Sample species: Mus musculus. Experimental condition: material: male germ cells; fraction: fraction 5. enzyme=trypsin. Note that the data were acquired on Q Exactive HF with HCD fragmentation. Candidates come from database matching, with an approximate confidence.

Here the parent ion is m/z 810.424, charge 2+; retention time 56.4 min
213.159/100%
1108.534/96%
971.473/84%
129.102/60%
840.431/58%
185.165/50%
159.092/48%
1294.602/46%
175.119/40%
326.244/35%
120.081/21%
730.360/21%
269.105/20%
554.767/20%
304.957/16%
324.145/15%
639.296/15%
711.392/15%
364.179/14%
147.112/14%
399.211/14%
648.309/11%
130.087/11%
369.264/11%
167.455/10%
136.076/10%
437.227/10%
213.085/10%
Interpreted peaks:
m/z 175.119: y1 +R
m/z 399.211: y3 +HS
m/z 711.392: y6 +QAI
m/z 840.431: y7 +E
m/z 971.473: y8 +M
m/z 1108.534: y9 +H
m/z 554.767: y9^2
m/z 1294.602: y10 +W
m/z 213.159: b2 +VL
m/z 326.244: b3 +L
m/z 639.296: y10-NH3^2
m/z 185.165: a2
m/z 269.105: int. HM
m/z 324.145: int. WH
m/z 437.227: int. LWH
m/z 159.092: imm(W)
Candidate peptides:
#1 VLLWHMEQAIHSR (very high, 99%)
Modifications: none
Molecular formula: C73H114N22O18S
Monoisotopic mass: 1618.8402 Da
Matched intensity: 76%
Backbone bonds with an ion: 8 of 12
From protein: DDB1- and CUL4-associated factor 5 (Dcaf5, Q80T85)
Residues: 78-90
Organism: Mus musculus